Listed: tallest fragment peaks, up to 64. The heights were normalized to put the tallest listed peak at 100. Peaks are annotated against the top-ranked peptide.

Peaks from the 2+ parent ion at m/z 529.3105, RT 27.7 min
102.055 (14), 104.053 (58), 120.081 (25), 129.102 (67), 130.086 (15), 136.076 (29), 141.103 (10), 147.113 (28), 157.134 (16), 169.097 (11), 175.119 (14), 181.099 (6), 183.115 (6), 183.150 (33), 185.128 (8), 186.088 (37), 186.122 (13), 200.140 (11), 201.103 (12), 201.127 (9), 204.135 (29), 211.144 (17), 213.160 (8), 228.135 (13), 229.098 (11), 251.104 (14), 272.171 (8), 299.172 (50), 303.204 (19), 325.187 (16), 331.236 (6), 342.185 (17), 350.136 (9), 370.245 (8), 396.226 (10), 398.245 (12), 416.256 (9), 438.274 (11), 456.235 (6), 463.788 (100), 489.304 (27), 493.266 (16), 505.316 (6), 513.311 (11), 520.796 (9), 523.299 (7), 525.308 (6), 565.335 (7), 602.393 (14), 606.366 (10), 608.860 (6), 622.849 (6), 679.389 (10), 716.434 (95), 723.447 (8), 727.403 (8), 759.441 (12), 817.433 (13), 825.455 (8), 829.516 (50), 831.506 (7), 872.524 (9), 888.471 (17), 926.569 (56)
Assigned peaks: {"147.113": "y1 +K", "204.135": "y2 +G", "303.204": "y3 +V", "489.304": "y5 +SV", "602.393": "y6 +I", "716.434": "y7 +N", "829.516": "y8 +I", "926.569": "y9 +P", "463.788": "y9^2", "229.098": "b2 +MP", "342.185": "b3 +I", "129.102": "y1-H2O", "130.086": "y1-NH3", "201.103": "a2", "520.796": "precursor-NH3^2", "183.150": "int. PI-CO", "200.140": "int. IN-CO", "211.144": "int. PI", "228.135": "int. IN", "325.187": "int. PIN", "438.274": "int. PINI", "525.308": "int. PINIS", "104.053": "imm M"}
Potential peptides:
1) MPINISVVGK (near certain, 99%)
Mods: none
Chemical formula: C47H84N12O13S
Theoretical neutral mass: 1056.6002 Da
Explained intensity: 59%
Measured neutral mass: 1056.606 Da
Order not shown by the fragments: S6-V7

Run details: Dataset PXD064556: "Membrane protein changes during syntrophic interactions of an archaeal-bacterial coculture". Organisms in this study: Nitratidesulfovibrio vulgaris str. Hildenborough and Methanococcus maripaludis S2. Recorded for this sample: treatment: monoculture; material: whole cells; medium: CCMA medium, anaerobic, 37 °C; time: stationary phase. Digestion of the proteins employed trypsin. The measurements used Orbitrap Exploris 480 as the mass spectrometer and HCD for fragmentation.